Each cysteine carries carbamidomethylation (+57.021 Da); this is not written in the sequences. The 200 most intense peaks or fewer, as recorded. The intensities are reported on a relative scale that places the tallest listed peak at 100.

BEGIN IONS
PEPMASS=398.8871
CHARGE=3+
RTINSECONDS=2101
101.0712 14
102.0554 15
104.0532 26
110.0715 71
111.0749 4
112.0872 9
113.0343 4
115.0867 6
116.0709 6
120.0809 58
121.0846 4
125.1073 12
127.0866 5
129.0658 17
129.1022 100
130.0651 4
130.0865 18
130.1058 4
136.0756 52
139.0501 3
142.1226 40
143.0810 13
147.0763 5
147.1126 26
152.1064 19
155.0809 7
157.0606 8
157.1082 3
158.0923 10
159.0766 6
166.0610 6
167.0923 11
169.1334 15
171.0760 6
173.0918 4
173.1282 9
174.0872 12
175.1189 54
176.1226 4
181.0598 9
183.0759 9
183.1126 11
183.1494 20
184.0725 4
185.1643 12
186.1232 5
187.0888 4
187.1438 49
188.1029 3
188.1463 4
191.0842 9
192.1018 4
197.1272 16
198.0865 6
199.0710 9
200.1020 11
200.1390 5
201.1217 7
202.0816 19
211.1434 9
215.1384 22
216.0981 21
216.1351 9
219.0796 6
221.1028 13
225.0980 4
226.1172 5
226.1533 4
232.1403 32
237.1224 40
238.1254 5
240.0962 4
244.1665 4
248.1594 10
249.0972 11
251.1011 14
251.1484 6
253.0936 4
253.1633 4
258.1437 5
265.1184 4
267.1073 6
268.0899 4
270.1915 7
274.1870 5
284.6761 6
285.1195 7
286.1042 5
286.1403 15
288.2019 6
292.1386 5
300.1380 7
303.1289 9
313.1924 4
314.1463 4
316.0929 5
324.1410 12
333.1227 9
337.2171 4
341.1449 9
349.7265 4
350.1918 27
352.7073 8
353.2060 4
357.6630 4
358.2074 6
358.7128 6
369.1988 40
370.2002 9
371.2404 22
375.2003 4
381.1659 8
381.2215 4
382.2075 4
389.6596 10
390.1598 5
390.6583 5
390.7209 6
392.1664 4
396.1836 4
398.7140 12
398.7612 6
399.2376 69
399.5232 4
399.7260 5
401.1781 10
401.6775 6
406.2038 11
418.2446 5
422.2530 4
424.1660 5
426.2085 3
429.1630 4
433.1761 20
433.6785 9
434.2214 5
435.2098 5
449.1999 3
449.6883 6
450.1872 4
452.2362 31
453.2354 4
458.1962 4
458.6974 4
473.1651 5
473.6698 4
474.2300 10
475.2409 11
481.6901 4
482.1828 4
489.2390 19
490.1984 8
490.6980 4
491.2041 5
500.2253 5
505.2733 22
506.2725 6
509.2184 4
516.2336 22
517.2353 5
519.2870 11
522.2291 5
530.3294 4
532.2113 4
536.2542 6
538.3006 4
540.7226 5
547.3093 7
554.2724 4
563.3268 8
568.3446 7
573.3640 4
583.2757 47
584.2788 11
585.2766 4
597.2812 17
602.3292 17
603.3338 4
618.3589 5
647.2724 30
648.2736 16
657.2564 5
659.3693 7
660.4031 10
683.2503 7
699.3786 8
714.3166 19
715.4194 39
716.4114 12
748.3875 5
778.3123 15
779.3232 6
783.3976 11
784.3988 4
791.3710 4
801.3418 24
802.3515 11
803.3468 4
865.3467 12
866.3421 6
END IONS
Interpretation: TYSKPISGSVR (very likely)
Modifications: none | Calculated mass: 1193.6404 Da | Share of listed intensity explained: 14% | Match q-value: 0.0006 | Residues whose order the peaks leave open: G8-S9
Interpreted peaks:
- imm. R-NH3, 112.0872
- imm. Y, 136.0756
- y1-H2O+, 157.1082
- y1-NH3+, 158.0923
- y1+, 175.1189
- y1+ M+1, 176.1226
- a2+, 237.1224
- a2+ M+1, 238.1254
- b2+, 265.1184
- y2+, 274.1870
- y7++, 358.2074
- y4+, 418.2446
- y8++, 422.2530
- b9-H2O++, 452.2362
- y5+, 505.2733
- y5+ M+1, 506.2725
- y10-H2O++, 538.3006
- y10++, 547.3093
- y6+, 618.3589
- y7+, 715.4194

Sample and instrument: In terms of species, the sample is from Mus musculus. Conditions of this sample: genotype: wild type; material: spleen; extract: integral membrane fraction (carbonate-extracted); time: adult. Digestion was done with trypsin.